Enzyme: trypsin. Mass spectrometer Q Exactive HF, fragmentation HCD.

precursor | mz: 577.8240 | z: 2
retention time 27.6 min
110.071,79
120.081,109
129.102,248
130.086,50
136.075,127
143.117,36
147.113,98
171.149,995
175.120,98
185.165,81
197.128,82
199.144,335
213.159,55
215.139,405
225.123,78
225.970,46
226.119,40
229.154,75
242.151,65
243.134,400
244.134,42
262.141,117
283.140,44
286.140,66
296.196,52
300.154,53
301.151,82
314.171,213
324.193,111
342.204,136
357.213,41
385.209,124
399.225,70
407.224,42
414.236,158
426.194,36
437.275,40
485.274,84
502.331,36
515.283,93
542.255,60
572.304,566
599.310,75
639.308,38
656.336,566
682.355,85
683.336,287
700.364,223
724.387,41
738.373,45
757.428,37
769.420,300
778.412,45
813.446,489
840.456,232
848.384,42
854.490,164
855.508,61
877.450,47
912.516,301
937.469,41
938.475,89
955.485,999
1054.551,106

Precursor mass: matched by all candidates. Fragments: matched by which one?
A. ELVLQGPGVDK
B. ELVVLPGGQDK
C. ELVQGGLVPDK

It's A: ELVLQGPGVDK.

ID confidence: confident, 99%
Fragment annotation: 129.102 y1-H2O+, 130.086 y1-NH3+, 147.113 y1+, 215.139 a2+, 225.123 b2-H2O+, 243.134 b2+, 262.141 y2+, 283.140 internal QGP, 324.193 b3-H2O+, 342.204 b3+, 407.224 y8++, 437.275 b4-H2O+, 515.283 y5+, 572.304 y6+, 682.355 y7-H2O+, 683.336 y7-NH3+, 700.364 y7+, 813.446 y8+, 912.516 y9+